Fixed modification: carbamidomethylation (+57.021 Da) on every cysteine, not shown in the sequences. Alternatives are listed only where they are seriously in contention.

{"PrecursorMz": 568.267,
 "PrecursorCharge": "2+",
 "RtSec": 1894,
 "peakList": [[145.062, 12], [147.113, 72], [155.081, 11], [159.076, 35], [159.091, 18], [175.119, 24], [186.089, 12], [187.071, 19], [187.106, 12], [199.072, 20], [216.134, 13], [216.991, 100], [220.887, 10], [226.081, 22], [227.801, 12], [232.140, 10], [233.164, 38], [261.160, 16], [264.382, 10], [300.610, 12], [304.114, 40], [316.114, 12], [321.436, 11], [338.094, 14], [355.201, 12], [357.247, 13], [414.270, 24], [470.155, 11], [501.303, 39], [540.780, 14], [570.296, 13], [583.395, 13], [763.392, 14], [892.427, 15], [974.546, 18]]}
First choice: ENEDFSGPLK, probability 0.99
PTMs: none
Formula: C49H74N12O19
Matched intensity: 28%
Source protein: Nesprin-2 (SYNE2, F1MF78)
Protein positions: 725-734
Measured neutral mass: 1134.519 Da
Fragment ions:
147.113	y1
226.081	b2-H2O
357.247	y3
414.270	y4
470.155	b4-H2O
501.303	y5
763.392	y7
892.427	y8

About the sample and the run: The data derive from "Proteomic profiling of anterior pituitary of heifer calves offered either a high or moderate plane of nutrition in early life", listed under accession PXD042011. The sample comes from Bos taurus. Sample conditions: material: anterior pituitary; time: 21 weeks of age. Enzyme used for proteolysis: trypsin. For these measurements the instrument was Q Exactive HF and fragmentation was done by HCD.